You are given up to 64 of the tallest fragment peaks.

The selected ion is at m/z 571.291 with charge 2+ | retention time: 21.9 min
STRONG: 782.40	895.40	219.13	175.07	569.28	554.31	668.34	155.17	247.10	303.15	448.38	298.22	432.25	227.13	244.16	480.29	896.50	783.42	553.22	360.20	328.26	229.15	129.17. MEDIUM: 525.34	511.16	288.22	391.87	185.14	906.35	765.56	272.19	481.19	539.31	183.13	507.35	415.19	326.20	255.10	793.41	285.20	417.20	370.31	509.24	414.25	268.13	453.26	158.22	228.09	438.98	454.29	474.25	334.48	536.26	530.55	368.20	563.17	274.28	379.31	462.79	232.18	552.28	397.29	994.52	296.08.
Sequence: M(ox)VINVHEAGR, 0.99
Modified residues: oxidation on M1 | Matched intensity: 53% | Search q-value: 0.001 | Protein match: Hepatocyte growth factor receptor (MET, P08581) | Measured neutral mass: 1140.567 Da
Ion assignments: {"175.07": "y1", "219.13": "a2", "229.15": "b2-H2O", "232.18": "y2", "247.10": "b2", "285.20": "y3-H2O or y5^2", "303.15": "y3", "360.20": "b3", "391.87": "y7^2", "415.19": "y4-NH3", "432.25": "y4", "448.38": "y8^2", "474.25": "b4", "552.28": "y5-NH3", "569.28": "y5", "668.34": "y6", "782.40": "y7", "783.42": "y7 iso1", "895.40": "y8", "896.50": "y8 iso1", "994.52": "y9"}

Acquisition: Derived from Homo sapiens. Conditions of this sample: run type: fraction series; strain: HCCLM3; material: cultured cells; health: hepatocellular carcinoma; medium: DMEM with 10% fetal bovine serum; extract: whole-cell lysate tryptic peptides, high-pH reversed-phase fractionated; fraction: 4. Enzyme used for proteolysis: trypsin. Instrument = Q Exactive HF; fragmentation = HCD. MS2 resolution: low (0.5 m/z tolerance).